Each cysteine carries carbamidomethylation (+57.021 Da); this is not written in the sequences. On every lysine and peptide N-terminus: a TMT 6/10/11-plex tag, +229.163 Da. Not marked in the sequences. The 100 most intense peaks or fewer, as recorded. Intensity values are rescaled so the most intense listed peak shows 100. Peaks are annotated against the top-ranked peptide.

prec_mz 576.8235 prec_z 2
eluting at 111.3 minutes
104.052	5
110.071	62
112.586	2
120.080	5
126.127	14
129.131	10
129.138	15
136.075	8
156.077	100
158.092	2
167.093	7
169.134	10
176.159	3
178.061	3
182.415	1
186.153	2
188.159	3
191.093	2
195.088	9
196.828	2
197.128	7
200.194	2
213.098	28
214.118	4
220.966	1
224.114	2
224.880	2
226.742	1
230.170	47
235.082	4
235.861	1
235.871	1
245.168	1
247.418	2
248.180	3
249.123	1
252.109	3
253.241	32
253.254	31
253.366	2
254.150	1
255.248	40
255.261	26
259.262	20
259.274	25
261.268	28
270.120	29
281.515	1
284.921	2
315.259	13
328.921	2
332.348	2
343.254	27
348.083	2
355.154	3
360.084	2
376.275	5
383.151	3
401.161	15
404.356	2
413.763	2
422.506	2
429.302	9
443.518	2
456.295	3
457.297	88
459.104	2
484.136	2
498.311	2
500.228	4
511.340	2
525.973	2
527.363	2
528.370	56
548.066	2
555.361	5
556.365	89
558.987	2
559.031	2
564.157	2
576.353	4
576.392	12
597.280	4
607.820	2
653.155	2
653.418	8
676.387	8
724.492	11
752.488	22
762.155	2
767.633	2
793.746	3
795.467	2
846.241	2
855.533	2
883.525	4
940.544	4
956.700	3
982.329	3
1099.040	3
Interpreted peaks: 156.077 is y1; 213.098 is y2; 270.120 is y3; 401.161 is y4; 500.228 is y5; 597.280 is y6; 343.254 is b1; 457.297 is b2; 556.365 is b3; 653.418 is b4; 752.488 is b5; 883.525 is b6; 940.544 is b7; 195.088 is y2-H2O; 252.109 is y3-H2O; 383.151 is y4-H2O; 315.259 is a1; 429.302 is a2; 528.370 is a3; 724.492 is a5; 855.533 is a6; 169.134 is internal-VP-CO; 197.128 is internal-VP; 214.118 is internal-NV; 104.052 is immonium M; 110.071 is immonium H; 230.170 is whole tag; 126.127 is reporter ion; 129.131 is reporter ion; 129.138 is reporter ion
Best candidate: LNVPVMGGH
Assignment confidence: very high, 99%
Lower-ranked matches: nothing close
Mods: only the fixed ones | Monoisotopic mass: 1151.6324 Da | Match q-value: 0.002 | Source protein: Malate dehydrogenase (MGAL_10B042068, A0A8B6C2Y2) | Precursor neutral mass: 1151.632 Da | Specificity: one end was not made by the enzyme

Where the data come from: Sample source (organism): Mytilus galloprovincialis. Sample conditions: material: oocytes; multiplexed conditions: seawater control, DMSO 1.5 M, ethylene glycol 1.5 M, each cryoprotectant with flash freezing or monitored slow freezing; fraction: 6. The protein sample was treated with trypsin for digestion. Acquisition instrument: LTQ Orbitrap Elite.